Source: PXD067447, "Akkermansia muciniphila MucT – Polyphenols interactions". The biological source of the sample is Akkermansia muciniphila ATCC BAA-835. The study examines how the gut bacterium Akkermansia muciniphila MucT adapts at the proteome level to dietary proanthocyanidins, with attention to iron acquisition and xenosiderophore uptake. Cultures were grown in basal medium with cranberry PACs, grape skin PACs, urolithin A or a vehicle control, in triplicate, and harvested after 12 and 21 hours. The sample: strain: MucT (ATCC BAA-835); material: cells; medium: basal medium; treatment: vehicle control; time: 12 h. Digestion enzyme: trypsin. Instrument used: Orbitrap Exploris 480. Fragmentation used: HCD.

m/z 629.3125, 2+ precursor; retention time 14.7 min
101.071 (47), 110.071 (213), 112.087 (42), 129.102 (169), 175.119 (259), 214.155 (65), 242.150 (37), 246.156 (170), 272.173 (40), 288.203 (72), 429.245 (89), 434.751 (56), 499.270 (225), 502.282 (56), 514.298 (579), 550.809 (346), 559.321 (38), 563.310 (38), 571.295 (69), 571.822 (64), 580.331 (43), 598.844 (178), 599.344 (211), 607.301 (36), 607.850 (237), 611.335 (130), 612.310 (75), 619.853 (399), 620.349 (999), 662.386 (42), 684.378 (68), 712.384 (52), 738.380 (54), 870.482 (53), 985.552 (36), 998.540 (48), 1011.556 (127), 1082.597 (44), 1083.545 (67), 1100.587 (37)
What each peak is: y(1) (175.12) | y(2) (288.20) | y(5) (712.38) | y(6)^2 (434.75) | y(7)^2 (499.27) | imm. H (110.07) | imm. R-NH3 (112.09)
Interpretation: MEERWHTLR
Estimated probability: 0.99
Modified residues: none
Precursor error: +1.6 ppm
Intensity explained: 16%
Cleavages seen: 5 of 8
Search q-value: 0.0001
Stretches of unproven order: M1-E2, W5-T7